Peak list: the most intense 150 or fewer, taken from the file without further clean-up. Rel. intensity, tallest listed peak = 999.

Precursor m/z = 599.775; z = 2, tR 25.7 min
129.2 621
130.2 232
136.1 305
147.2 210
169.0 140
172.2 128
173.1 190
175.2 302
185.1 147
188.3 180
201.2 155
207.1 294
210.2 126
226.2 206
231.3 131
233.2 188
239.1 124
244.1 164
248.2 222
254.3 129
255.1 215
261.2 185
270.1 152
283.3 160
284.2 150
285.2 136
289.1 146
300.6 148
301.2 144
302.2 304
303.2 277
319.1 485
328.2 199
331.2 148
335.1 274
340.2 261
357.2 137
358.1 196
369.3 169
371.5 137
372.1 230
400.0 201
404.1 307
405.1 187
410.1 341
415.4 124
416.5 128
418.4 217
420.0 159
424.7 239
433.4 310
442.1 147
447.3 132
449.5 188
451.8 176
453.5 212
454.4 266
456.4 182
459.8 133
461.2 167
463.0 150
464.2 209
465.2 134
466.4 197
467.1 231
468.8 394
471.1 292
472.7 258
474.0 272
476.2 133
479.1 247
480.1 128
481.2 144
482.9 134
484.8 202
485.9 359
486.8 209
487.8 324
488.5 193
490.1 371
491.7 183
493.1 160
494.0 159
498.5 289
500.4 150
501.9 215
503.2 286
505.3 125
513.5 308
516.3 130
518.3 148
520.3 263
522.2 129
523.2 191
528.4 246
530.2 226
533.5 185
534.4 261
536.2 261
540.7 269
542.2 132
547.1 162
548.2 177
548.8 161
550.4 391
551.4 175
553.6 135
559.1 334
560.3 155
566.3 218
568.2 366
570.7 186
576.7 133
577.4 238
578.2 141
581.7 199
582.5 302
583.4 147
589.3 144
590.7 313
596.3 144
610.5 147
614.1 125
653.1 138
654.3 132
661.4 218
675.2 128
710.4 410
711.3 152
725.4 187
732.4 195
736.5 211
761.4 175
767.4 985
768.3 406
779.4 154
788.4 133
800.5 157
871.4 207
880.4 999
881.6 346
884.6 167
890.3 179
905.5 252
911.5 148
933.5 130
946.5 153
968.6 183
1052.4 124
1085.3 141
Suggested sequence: NGM[Oxidation]LGPDYSTK (confidence 99%)
PTMs: oxidation on M3 | Matched intensity: 19% | Bond coverage: 7 of 10 | Measured neutral mass: 1197.535 Da
Assigned peaks:
y1-H2O: 129.2
immonium Y: 136.1
y1: 147.2
b2: 172.2
y2: 248.2
b3-H2O: 301.2
b3: 319.1
y3: 335.1
prec-H2O^2: 590.7
y6: 710.4
y6+i: 711.3
y7: 767.4
y7+i: 768.3
y8: 880.4
y8+i: 881.6
b10: 1052.4

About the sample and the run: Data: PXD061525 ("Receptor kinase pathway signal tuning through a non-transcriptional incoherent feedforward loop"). Biological source: Arabidopsis thaliana. Experimental condition: treatment: CLE45 peptide; material: seedlings; dose: 20 nM; time: 2 h treatment; extract: anti-GFP immunoprecipitate, MAKR5 gel band 60-100 kDa. The protein sample was treated with trypsin for digestion. Instrument used: Orbitrap Fusion. Fragment m/z values are accurate only to about 0.5.